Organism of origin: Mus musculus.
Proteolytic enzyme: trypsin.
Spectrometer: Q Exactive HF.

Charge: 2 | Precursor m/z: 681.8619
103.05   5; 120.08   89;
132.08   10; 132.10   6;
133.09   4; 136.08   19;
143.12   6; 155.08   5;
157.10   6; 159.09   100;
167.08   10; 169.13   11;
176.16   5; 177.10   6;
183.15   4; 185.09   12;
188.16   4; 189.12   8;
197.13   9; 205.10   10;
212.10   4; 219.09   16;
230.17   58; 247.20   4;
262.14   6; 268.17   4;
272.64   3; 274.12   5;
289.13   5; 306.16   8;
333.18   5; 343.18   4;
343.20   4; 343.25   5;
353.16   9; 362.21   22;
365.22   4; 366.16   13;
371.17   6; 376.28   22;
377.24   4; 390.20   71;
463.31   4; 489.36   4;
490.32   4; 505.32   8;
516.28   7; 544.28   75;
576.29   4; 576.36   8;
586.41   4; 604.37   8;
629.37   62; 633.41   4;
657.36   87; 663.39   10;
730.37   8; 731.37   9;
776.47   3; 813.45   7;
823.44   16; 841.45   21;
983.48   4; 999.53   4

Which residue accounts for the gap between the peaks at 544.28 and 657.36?
Gap 113.08: leucine or isoleucine (L/I), residue mass 113.08.

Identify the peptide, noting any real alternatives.
- (tmt)-C(cam)PGIPSWFGL: 0.98

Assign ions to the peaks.
120.08: imm(F); 132.10: y1; 155.08: int PG; 157.10: int PS-CO; 159.09: imm(W); 167.08: int PS-H2O; 177.10: int FG-CO; 185.09: int PS; 189.12: y2; 205.10: int FG; 230.17: cleaved tag; 268.17: int PGI; 274.12: int SW; 353.16: int PSW-H2O; 362.21: a1; 365.22: int PGIP; 371.17: int PSW; 390.20: b1; 516.28: a3; 544.28: b3; 629.37: a4; 657.36: b4; 813.45: a6; 823.44: b6-H2O; 841.45: b6

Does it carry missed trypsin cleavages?
No missed sites.